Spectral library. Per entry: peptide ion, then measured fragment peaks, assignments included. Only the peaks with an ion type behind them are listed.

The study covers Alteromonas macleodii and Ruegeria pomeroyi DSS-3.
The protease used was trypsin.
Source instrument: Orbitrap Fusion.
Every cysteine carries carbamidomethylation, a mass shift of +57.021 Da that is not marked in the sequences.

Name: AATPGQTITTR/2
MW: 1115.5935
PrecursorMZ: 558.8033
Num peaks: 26
155.081 10 int. PG
171.113 7 int. TP-CO
173.092 6 int. AT
175.119 20 y1
181.097 6 int. TP-H2O
186.087 4 int. GQ
199.108 15 int. TP
230.113 5 int. QT
244.129 17 b3
276.167 6 y2
283.139 16 int. PGQ
351.200 6 y6-H2O(2+)
377.213 17 y3
384.186 8 int. TPGQ
428.237 9 y8-H2O(2+)
428.732 13 y8-NH3(2+)
437.243 80 y8(2+)
478.761 19 y9-H2O(2+)
487.766 15 y9(2+)
490.298 15 y4
591.345 35 y5
719.403 30 y6
759.399 6 y7-NH3
776.425 59 y7
873.477 100 y8
974.526 6 y9
Posterior probability: 99%

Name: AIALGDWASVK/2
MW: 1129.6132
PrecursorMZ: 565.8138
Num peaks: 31
157.133 100 a2
159.091 13 W immonium
159.111 3 int. SV-CO
171.113 2 int. LG
185.128 67 b2
187.108 3 int. SV
230.130 2 int. WA-CO
242.150 3 int. ALG
246.181 4 y2
256.165 34 b3
258.123 3 int. WA
286.140 3 int. LGD
302.113 2 int. DW
327.144 2 int. WAS-H2O
333.213 16 y3
345.155 2 int. WAS
357.176 3 int. ALGD
359.133 4 int. GDW
386.241 2 y4-H2O
404.250 10 y4
430.170 5 int. GDWA
444.223 2 int. WASV
572.320 1 y5-H2O
590.329 17 y5
705.355 5 y6
744.365 2 y7-H2O
762.377 42 y7
780.408 3 b8-H2O
875.460 18 y8
928.488 2 y9-H2O
946.498 37 y9
Posterior probability: 99%

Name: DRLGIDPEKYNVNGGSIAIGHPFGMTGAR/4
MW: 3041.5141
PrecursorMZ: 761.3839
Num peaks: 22
159.076 10 int. TG
175.119 38 y1
227.102 10 int. PE
240.133 10 int. EK-H2O
258.144 17 int. EK
303.178 20 y3
418.707 18 y8(2+)
555.326 19 b5
594.303 9 b10(2+)
670.351 94 b6
739.355 15 y7
764.886 13 y16(2+)
821.907 17 y17(2+)
836.407 100 y8
871.443 10 y18(2+)
896.447 27 b8
973.467 12 y9
1030.487 28 y10
1035.543 8 b20(2+)
1143.575 14 y11
1214.605 12 y12
1320.645 13 y26-H2O(2+)
Posterior probability: 99%

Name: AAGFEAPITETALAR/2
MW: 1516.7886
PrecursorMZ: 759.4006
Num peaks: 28
169.097 3 int. AP
175.119 8 y1
177.102 18 int. GF-CO
183.149 7 int. PI-CO
200.103 33 b3
201.086 4 int. EA
205.097 14 int. GF
211.144 5 int. PI
276.133 4 int. AGF
277.117 7 int. FE
319.176 17 a4
334.139 9 int. GFE
347.171 5 b4
348.153 6 int. FEA
405.176 8 int. AGFE
448.218 5 a5
458.203 3 b5-H2O
476.212 8 b5
486.279 5 y9(2+)
519.255 5 a6
531.326 8 y5
547.249 4 b6
660.366 5 y6
761.414 15 y7
874.498 5 y8
971.550 100 y9
1042.588 33 y10
1171.630 21 y11
Posterior probability: 99%